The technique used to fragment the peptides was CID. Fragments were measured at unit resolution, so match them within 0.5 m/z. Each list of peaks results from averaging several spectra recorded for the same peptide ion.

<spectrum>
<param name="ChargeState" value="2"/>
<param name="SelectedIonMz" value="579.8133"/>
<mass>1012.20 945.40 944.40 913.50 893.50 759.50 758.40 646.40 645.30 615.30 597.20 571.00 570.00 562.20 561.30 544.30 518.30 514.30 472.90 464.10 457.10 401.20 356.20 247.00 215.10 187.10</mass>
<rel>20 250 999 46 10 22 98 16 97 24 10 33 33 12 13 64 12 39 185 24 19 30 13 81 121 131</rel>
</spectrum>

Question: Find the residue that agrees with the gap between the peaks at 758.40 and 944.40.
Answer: It works out to 186.00, which fits tryptophan (W) (residue mass 186.08).

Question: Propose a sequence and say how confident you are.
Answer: TIWITSFYK 99%

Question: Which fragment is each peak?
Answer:
- y4, 544.30
- y5, 645.30
- y6, 758.40
- y7, 944.40
- y7^2, 472.90
- b2, 215.10
- b3, 401.20
- b4, 514.30
- b5, 615.30
- a2, 187.10
- p-H2O^2, 571.00
- y5 M+1, 646.40
- y6 M+1, 759.50
- y7 M+1, 945.40